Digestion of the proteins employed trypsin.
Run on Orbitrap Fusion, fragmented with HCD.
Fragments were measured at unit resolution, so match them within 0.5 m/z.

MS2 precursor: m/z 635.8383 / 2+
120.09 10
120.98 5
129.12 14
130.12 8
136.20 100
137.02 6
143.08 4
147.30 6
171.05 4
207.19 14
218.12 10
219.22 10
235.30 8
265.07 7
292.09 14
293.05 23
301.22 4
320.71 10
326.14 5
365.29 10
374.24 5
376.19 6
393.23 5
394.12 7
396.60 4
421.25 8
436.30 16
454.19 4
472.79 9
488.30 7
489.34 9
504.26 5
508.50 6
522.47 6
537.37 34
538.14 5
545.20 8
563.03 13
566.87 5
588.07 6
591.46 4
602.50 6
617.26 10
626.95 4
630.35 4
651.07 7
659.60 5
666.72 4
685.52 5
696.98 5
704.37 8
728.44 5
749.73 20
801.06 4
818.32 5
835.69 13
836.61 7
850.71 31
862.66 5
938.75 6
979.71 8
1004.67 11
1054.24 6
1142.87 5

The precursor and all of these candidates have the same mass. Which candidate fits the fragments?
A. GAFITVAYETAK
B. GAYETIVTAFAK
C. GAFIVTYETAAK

Chosen: B (GAYETIVTAFAK).

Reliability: near certain, 99%
Assigned peaks: 147.30 [y1 +K], 218.12 [y2 +A], 365.29 [y3 +F], 436.30 [y4 +A], 537.37 [y5 +T], 749.73 [y7 +IV], 850.71 [y8 +T], 979.71 [y9 +E], 1142.87 [y10 +Y], 129.12 [b2 +GA], 292.09 [b3 +Y], 421.25 [b4 +E], 522.47 [b5 +T], 835.69 [b8 +IVT], 563.03 [y10-H2O++], 504.26 [b5-H2O], 617.26 [b6-H2O], 393.23 [a4], 626.95 [parent-H2O++], 120.09 [immonium F], 136.20 [immonium Y], 836.61 [b8 isotope]